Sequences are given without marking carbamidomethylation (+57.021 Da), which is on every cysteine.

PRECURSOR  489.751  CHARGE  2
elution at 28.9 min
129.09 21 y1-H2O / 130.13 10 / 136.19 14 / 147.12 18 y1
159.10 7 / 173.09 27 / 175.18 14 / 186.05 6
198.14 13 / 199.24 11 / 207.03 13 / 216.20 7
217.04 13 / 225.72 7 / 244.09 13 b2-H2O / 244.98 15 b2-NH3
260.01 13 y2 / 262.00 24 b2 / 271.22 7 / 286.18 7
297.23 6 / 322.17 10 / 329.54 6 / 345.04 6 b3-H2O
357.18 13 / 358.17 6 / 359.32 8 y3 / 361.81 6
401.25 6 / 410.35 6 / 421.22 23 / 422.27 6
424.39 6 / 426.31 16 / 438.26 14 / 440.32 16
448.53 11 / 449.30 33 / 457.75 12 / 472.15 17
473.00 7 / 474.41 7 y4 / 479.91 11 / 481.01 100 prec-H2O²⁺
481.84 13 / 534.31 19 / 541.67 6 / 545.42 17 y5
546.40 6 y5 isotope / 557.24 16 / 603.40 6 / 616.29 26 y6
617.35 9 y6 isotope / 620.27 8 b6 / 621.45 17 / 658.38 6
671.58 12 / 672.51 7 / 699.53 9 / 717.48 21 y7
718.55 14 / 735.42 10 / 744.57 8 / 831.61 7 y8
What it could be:
- M[+15.9949]NTAADVLK: 99%
Mods: oxidation on M1; Monoisotopic mass: 977.4852 Da; Matched intensity: 37%; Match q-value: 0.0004; Protein's organism: Methylorubrum extorquens; Precursor neutral mass: 977.487 Da

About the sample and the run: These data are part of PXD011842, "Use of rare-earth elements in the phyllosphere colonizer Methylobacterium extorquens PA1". The sample comes from Methylorubrum extorquens PA1. The sample: strain: PA1; material: bacterial cells; setting: in planta (Arabidopsis thaliana phyllosphere). Enzyme: trypsin. Note that the data were acquired on Orbitrap Fusion with HCD fragmentation. Low-resolution MS/MS; allow 0.5 m/z on fragment masses.